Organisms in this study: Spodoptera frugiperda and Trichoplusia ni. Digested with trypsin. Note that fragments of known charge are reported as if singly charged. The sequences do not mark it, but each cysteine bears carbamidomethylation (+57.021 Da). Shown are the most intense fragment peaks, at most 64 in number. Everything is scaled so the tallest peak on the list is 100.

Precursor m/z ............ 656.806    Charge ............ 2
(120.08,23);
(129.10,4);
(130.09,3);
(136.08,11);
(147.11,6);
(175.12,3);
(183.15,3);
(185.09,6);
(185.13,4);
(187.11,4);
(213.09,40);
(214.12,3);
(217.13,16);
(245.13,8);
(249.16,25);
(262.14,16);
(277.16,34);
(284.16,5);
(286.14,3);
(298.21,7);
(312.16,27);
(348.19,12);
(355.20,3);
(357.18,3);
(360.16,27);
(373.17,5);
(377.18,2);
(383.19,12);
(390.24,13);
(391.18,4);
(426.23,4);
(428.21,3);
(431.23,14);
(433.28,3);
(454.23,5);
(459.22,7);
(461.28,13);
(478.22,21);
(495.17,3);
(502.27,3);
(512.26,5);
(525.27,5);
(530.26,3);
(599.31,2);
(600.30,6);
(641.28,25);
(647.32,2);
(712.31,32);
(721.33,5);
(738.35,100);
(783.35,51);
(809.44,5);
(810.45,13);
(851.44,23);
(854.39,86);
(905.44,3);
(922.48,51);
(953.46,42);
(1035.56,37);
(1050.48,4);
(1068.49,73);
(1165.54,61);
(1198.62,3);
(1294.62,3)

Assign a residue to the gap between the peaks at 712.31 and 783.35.
The gap is 71.04, which matches alanine (A), residue mass 71.04.

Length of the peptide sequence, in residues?
Length: 12 residues.

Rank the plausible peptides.
FPDVAAAYSEDK
Posterior probability: 0.99

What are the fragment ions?
| m/z | ion |
|---|---|
| 120.08 | imm F |
| 129.10 | y1-18 |
| 130.09 | y1-17 |
| 136.08 | imm Y |
| 147.11 | y1 |
| 185.09 | int PD-28 |
| 213.09 | int PD |
| 214.12 | int AAA |
| 217.13 | a2 |
| 245.13 | b2 |
| 262.14 | y2 |
| 286.14 | int DVA |
| 312.16 | int PDV |
| 357.18 | int DVAA |
| 360.16 | b3 |
| 373.17 | y3-18 |
| 377.18 | int AAAY |
| 383.19 | int PDVA |
| 391.18 | y3 |
| 431.23 | a4 |
| 454.23 | int PDVAA |
| 459.22 | b4 |
| 478.22 | y4 |
| 495.17 | int YSED |
| 502.27 | a5 |
| 525.27 | int PDVAAA |
| 530.26 | b5 |
| 641.28 | y5 |
| 712.31 | y6 |
| 783.35 | y7 |
| 854.39 | y8 |
| 953.46 | y9 |
| 1050.48 | y10-18 |
| 1068.49 | y10 |
| 1165.54 | y11 |

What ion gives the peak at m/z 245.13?
At m/z 245.13: b2, corresponding to the first 2 residues (FP), charge 1+.

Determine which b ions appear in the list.
b2, b3, b4 and b5.

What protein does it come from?
Peptidyl-prolyl cis-trans isomerase (LOC126911258, A0A2H1VTN1, Spodoptera frugiperda), residues 67 to 78 (shared; other genes: 1).